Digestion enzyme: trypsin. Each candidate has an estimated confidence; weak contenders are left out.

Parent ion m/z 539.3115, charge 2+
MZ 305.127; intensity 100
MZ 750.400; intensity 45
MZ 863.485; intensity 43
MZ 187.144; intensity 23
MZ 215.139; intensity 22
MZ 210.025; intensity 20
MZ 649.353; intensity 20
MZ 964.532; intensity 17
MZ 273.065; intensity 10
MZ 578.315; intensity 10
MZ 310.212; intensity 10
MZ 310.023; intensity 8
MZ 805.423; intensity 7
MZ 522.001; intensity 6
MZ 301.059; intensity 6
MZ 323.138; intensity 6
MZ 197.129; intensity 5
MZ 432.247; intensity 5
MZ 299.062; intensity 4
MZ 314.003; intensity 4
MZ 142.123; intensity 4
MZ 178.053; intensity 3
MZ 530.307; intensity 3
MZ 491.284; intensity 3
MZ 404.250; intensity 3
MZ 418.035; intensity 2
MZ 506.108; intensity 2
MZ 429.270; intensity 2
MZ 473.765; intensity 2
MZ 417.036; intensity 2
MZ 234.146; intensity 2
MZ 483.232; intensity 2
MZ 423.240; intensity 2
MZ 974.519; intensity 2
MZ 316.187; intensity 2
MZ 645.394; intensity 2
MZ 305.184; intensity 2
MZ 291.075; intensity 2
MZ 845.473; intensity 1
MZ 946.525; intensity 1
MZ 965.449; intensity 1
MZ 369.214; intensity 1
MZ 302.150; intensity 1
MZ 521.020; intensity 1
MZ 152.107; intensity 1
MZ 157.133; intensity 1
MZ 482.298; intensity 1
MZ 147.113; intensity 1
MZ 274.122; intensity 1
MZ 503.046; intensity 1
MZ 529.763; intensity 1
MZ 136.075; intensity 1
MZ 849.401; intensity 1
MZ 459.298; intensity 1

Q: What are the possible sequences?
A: ITITASSGLSK (prob. 99%)

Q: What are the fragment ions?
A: 147.113 [y1] | 187.144 [a2] | 197.129 [b2-H2O] | 215.139 [b2] | 234.146 [y2] | 310.212 [b3-H2O] | 316.187 [int(TIT)] | 404.250 [y4] | 423.240 [y9-H2O^2] | 429.270 [b4] | 432.247 [y9^2] | 473.765 [y10-H2O^2] | 482.298 [b5-H2O] | 491.284 [y5] | 530.307 [precursor-H2O^2] | 578.315 [y6] | 649.353 [y7] | 750.400 [y8] | 845.473 [y9-H2O] | 863.485 [y9] | 946.525 [y10-H2O] | 964.532 [y10]

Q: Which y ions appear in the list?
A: y1, y2, y4, y5, y6, y7, y8, y9 and y10.